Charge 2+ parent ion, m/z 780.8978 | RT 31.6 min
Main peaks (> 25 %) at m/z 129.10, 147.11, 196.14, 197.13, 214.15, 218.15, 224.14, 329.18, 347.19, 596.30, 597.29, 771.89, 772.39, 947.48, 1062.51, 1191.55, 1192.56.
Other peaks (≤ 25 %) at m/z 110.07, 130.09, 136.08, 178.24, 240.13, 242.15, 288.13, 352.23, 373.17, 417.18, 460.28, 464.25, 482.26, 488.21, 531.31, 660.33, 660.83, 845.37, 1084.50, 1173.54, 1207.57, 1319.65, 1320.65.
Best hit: QLKEDPW(kyn)EAIEAK - very likely
Modifications: oxidation to kynurenine on W7
Monoisotopic mass: 1559.7831 Da
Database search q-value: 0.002
Measured neutral mass: 1559.781 Da
Peak labels:
y(1)-H2O	129.10
y(1)-NH3	130.09
y(1)	147.11
a(2)	214.15
y(2)	218.15
b(2)-H2O	224.14
b(2)	242.15
int(PW(kyn))	288.13
y(3)-H2O	329.18
y(3)	347.19
b(3)-H2O	352.23
int(KED)	373.17
int(PW(kyn)E)	417.18
y(4)	460.28
b(4)-NH3	482.26
int(PW(kyn)EA)	488.21
y(5)	531.31
b(5)-H2O	596.30
b(5)-NH3	597.29
y(11)^2	660.33
y(11)^2 isotope	660.83
prec-H2O^2	771.89
prec-NH3^2	772.39
y(8)	947.48
y(9)	1062.51
b(9)-NH3	1084.50
y(10)-H2O	1173.54
y(10)	1191.55
y(10) isotope	1192.56
y(11)	1319.65
y(11) isotope	1320.65

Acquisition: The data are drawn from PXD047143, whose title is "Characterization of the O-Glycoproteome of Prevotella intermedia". Sample species: Prevotella intermedia ATCC 25611 = DSM 20706. Sample conditions: strain: ATCC 25611. Digestion enzyme: trypsin. Mass spectrometer Orbitrap Fusion Lumos, fragmentation HCD.